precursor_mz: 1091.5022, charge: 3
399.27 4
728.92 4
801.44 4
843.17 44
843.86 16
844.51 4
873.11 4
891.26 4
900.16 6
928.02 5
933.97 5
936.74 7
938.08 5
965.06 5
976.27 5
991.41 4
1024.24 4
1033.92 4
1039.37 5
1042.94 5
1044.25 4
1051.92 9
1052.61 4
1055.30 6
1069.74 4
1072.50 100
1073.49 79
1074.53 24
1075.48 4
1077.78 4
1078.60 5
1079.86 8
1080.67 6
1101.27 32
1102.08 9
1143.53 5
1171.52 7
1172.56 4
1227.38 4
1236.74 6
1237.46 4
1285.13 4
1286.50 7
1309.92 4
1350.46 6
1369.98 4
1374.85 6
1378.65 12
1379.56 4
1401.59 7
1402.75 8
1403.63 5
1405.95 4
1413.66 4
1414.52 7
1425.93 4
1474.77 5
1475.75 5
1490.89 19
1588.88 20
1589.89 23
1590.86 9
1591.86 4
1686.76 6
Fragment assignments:
m/z 801.44: y6
m/z 1072.50: y9
m/z 1171.52: y10
m/z 1286.50: y11
m/z 1401.59: y12
m/z 1413.66: y26++
m/z 1474.77: b14
m/z 1588.88: b15
m/z 843.86: b16++
m/z 1051.92: b20++
m/z 1101.27: b21++
m/z 1236.74: b24++
m/z 1073.49: y9 M+1
m/z 1172.56: y10 M+1
m/z 1402.75: y12 M+1
m/z 1475.75: b14 M+1
m/z 1589.89: b15 M+1
Leading candidate: ADFLAGLNQADKETNPGEDDVPSSYSEQFK
Confidence: probable, 90%
Competing matches: -
PTMs: none; Chemical formula: C141H210N36O54; Precursor error: +1.7 ppm; Cleavages seen: 9 of 29; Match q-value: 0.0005; Measured neutral mass: 3271.485 Da

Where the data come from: Species listed for the study: Bathymodiolus thermophilus and Bathymodiolus azoricus. Recorded for this sample: material: gill tissue. Proteins were cut into peptides with trypsin. The fragment scans are low resolution (about ±0.5 m/z).